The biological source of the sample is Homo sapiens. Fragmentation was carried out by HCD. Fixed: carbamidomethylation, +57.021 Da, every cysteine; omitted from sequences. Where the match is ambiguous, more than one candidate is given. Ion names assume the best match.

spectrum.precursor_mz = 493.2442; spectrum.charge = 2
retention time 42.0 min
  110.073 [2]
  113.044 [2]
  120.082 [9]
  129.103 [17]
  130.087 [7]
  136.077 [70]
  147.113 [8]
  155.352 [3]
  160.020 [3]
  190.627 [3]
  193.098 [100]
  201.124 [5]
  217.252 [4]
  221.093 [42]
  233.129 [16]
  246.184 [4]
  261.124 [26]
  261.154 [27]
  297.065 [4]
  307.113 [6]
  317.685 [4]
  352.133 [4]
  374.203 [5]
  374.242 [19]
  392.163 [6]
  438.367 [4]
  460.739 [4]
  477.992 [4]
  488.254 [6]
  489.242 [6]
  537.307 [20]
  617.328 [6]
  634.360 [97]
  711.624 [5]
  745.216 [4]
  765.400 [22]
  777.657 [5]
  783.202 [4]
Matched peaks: 147.113 y1, 261.154 y2, 374.242 y3, 537.307 y4, 634.360 y5, 317.685 y5^2, 765.400 y6, 221.093 b2, 352.133 b3, 129.103 y1-H2O, 130.087 y1-NH3, 617.328 y5-NH3, 193.098 a2, 233.129 int(PY-CO), 261.124 int(PY), 392.163 int(YMP), 488.254 int(PYLN), 136.077 immonium Y
ID: GYMPYLNK - 99%
Modified residues: none; Elemental formula: C46H68N10O12S; Observed mass: 984.474 Da; Order taken from the database: G1-Y2